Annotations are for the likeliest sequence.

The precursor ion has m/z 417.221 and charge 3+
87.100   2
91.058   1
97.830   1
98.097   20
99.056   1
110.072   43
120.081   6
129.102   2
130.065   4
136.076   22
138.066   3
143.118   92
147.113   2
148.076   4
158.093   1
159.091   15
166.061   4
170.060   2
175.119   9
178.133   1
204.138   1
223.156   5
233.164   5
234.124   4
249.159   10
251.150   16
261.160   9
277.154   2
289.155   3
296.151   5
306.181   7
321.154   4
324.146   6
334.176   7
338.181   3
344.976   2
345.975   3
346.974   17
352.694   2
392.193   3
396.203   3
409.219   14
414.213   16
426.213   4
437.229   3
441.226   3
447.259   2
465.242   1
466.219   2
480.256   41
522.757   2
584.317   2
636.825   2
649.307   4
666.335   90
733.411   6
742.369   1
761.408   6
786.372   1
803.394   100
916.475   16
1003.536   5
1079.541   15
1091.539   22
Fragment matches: 175.119 y1+ +R, 338.181 y2+ +Y, 409.219 y3+ +A, 480.256 y4+ +A, 666.335 y5+ +W, 803.394 y6+ +H, 916.475 y7+ +L, 1079.541 y8+ +Y, 334.176 b2+ +[Carbamidomethyl]-IY, 447.259 b3+ +L, 584.317 b4+ +H, 158.093 y1-NH3+, 321.154 y2-NH3+, 392.193 y3-NH3+, 649.307 y5-NH3+, 786.372 y6-NH3+, 143.118 a1+, 306.181 a2+, 223.156 internal LH-CO, 249.159 internal YL-CO, 251.150 internal LH, 277.154 internal YL, 296.151 internal HW-CO, 324.146 internal HW, 414.213 internal YLH, 437.229 internal LHW, 466.219 internal HWAA, 110.072 immonium H, 136.076 immonium Y, 159.091 immonium W
Putative peptide: [Carbamidomethyl]-IYLHWAAYR
Confidence: good, 85%
Alternatives: none in contention
Molecular formula: C61H84N16O13; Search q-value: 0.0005; From protein: Uncharacterized protein (BKM63_19670, A0A1J7C3A5); Position in protein: 94-102; Taxon: Flavobacterium johnsoniae; Measured neutral mass: 1248.641 Da; Stretches of unproven order: none

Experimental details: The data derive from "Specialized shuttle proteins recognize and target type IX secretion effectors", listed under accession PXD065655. Species sampled: Flavobacterium johnsoniae. The protein sample was treated with trypsin for digestion. The data come from Q Exactive Plus. These are deconvoluted peaks, so an ion of higher charge, the precursor included, can appear at its 1+ m/z.